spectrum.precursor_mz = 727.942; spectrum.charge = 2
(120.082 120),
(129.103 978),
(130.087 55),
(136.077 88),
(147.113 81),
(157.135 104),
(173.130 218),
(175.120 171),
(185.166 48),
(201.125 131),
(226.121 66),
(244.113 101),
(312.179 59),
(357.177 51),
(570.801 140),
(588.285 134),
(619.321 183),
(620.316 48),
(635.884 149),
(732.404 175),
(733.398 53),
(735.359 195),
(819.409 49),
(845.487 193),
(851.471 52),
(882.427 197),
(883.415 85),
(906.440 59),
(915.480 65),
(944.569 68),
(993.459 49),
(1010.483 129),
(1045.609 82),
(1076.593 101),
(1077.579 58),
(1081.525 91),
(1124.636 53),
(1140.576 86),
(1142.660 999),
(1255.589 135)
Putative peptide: AIKPTVLIGSSGVGR
Match probability: 99%
Mods: none
Backbone bonds with an ion: 8 of 14
Measured neutral mass: 1453.869 Da
Residues whose order the peaks leave open: A1-I2, G9-G14
What each peak is: 1142.660 y12; 845.487 y9; 619.321 y7; 732.404 y8; 175.120 y1; 635.884 y13++; 157.135 a2; 1045.609 y11; 944.569 y10

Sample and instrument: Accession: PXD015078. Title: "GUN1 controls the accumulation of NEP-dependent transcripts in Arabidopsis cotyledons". The specimen is from Arabidopsis thaliana. Conditions of this sample: strain: Col-0; genotype: wild type; material: seedlings (cotyledons); treatment: lincomycin; time: 6 days after sowing; extract: soluble protein fraction. The enzyme used for digestion was trypsin. Instrument for these spectra: Q Exactive.